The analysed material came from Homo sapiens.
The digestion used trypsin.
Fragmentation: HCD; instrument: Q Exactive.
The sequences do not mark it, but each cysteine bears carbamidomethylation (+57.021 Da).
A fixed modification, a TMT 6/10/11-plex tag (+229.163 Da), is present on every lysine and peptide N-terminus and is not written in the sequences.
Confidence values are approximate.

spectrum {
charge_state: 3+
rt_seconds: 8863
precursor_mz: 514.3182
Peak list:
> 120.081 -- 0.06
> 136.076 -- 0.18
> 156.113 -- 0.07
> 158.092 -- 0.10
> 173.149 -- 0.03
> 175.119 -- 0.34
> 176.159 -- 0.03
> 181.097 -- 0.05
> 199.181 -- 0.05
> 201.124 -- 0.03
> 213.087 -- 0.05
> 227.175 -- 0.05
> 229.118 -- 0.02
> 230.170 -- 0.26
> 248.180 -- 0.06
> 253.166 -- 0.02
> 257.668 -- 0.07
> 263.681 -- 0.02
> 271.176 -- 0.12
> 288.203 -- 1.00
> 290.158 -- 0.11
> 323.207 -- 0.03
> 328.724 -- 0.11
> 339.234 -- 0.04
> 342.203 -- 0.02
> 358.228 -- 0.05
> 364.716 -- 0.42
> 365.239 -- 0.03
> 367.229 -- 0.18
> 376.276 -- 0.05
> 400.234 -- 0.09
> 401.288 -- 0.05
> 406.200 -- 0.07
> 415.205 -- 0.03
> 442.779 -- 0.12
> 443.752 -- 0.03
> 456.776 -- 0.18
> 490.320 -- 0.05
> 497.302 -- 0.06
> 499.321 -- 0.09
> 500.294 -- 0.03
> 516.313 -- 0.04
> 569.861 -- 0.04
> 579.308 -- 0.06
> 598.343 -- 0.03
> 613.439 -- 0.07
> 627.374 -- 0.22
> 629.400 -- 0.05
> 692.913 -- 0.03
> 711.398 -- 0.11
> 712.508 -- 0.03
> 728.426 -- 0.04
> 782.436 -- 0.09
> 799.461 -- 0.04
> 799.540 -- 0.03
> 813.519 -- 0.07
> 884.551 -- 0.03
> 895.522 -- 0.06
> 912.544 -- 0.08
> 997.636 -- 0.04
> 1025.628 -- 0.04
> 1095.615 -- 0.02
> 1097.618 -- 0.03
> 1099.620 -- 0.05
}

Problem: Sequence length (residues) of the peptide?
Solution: 11 residues in total.

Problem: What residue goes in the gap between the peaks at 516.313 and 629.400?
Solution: Gap 113.087: leucine or isoleucine (L/I), residue mass 113.084.

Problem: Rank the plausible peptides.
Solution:
- QRVDALLLDLR, probability 99%

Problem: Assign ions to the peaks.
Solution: 158.092 y1-NH3, 175.119 y1, 199.181 LL-CO internal, 201.124 LD-CO internal, 227.175 LL internal, 229.118 LD internal, 230.170 tag ion, 257.668 b2^2, 271.176 y2-NH3, 288.203 y2, 342.203 LLD internal, 358.228 b1, 364.716 b4^2, 400.234 b5^2, 456.776 b6^2, 497.302 b2-NH3, 516.313 y4, 569.861 b8^2, 627.374 b9^2, 629.400 y5, 711.398 b4-NH3, 728.426 b4, 782.436 b5-NH3, 799.461 b5, 813.519 y7, 884.551 a6, 895.522 b6-NH3, 912.544 b6, 997.636 a7, 1025.628 b7

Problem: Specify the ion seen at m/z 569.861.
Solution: The signal at m/z 569.861 is annotated b8^2: the first 8 residues (QRVDALLL), charge 2+.

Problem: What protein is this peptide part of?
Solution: Mediator of RNA polymerase II transcription subunit 6 (MED6, O75586), residues 175 to 185.

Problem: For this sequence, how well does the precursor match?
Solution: The computed m/z is 514.3173; the error is therefore +1.8 ppm.